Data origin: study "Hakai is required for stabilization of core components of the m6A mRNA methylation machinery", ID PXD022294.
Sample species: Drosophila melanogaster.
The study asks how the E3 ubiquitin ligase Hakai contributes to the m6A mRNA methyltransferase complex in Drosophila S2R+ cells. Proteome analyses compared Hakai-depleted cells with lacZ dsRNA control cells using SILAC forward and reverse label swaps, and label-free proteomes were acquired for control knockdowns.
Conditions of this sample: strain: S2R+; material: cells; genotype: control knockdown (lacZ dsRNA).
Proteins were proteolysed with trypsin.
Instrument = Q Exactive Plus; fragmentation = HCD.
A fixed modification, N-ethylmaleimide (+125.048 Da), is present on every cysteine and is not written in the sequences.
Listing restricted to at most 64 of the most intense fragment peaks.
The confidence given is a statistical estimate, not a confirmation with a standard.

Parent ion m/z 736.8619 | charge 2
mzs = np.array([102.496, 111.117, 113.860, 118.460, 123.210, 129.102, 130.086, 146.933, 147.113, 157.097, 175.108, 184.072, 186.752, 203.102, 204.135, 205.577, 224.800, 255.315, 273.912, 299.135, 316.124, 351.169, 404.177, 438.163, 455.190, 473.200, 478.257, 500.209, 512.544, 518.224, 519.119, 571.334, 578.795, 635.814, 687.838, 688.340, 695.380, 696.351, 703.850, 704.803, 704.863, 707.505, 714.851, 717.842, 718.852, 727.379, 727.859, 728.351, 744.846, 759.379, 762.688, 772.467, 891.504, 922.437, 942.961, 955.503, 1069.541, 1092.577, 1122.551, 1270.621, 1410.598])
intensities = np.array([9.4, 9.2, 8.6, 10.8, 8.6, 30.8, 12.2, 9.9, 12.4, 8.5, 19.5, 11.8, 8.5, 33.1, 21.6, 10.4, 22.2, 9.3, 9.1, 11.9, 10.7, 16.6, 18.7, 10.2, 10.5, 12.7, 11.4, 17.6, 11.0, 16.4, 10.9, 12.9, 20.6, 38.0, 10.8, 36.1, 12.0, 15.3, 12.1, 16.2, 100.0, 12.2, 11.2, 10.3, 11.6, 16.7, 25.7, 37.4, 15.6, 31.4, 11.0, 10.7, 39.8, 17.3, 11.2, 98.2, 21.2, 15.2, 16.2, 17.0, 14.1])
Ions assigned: y1 (147.113) | y2 (204.135) | y3 (351.169) | y6 (688.340) | y7 (759.379) | y9 (955.503) | y9^2 (478.257) | y10 (1069.541) | y11^2 (578.795) | y12 (1270.621) | y12^2 (635.814) | b2 (203.102) | b4 (404.177) | b5 (518.224) | b9 (922.437) | b11 (1122.551) | y1-H2O (129.102) | y1-NH3 (130.086) | y7-CH4SO (695.380) | y9-CH4SO (891.504) | y11-CH4SO (1092.577) | b3-H2O (299.135) | b5-H2O (500.209) | a2 (175.108) | precursor-CH4SO^2 (704.863) | precursor-H2O^2 (727.859) | precursor-NH3^2 (728.351) | int(NSN) (316.124)
Likeliest peptide: TTNSNPVAHSLM[+15.9949]GK, probability 99%
Formula: C60H101N19O22S
Calculated monoisotopic mass: 1471.7089 Da
Precursor error: +0.2 ppm
Share of listed intensity explained: 66%
Bond coverage: 10 of 13
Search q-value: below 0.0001
Protein match: Multifunctional protein r (r, P05990)
Protein positions: 1905-1918
Protein's organism: Drosophila melanogaster
Neutral mass: 1471.709 Da
Stretches of unproven order: P6-V7, S10-L11